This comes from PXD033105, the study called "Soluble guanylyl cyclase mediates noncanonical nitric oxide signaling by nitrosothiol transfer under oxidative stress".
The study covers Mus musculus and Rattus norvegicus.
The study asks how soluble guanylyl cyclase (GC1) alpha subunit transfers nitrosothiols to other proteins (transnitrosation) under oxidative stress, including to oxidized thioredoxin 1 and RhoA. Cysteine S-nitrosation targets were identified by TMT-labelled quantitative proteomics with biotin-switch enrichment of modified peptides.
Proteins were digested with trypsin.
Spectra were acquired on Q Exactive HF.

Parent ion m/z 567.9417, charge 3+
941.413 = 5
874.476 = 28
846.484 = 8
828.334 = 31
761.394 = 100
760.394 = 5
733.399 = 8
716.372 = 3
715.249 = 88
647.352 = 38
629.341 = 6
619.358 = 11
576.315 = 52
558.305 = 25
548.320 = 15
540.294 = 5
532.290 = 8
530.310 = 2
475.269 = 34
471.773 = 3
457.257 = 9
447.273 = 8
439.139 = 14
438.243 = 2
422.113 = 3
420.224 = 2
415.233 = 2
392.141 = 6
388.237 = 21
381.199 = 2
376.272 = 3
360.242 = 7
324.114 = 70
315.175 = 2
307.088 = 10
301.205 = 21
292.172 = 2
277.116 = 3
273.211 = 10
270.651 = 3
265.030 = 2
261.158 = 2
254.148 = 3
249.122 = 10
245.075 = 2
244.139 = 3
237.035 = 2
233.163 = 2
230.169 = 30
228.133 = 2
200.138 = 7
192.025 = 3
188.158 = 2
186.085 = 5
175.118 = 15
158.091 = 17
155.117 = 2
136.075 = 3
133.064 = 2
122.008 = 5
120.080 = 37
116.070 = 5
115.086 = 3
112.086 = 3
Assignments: 175.118: y1 +R | 324.114: y2 +C(+45.99) | 439.139: y3 +D | 715.249: y5 +FE | 828.334: y6 +I | 941.413: y7 +L | 301.205: b1 +(+229.16)-A | 388.237: b2 +S | 475.269: b3 +S | 576.315: b4 +T | 647.352: b5 +A | 761.394: b6 +N | 874.476: b7 +L | 158.091: y1-NH3 | 307.088: y2-NH3 | 422.113: y3-NH3 | 457.257: b3-H2O | 558.305: b4-H2O | 629.341: b5-H2O | 273.211: a1 | 360.242: a2 | 447.273: a3 | 548.320: a4 | 619.358: a5 | 733.399: a6 | 846.484: a7 | 186.085: internal AN | 200.138: internal NL-CO | 228.133: internal NL | 233.163: internal IF-CO | 237.035: internal DC(+45.99)-CO | 245.075: internal ED | 249.122: internal FE-CO | 261.158: internal IF | 265.030: internal DC(+45.99) | 277.116: internal FE | 392.141: internal FED | 112.086: immonium R-NH3 | 120.080: immonium F | 230.169: whole tag
ID: (+229.16)-ASSTANLIFEDC(+45.99)R - 0.99
Elemental formula: C68[13C]4H117N18[15N]O24S2; Error: -1.9 ppm; Intensity explained: 91%; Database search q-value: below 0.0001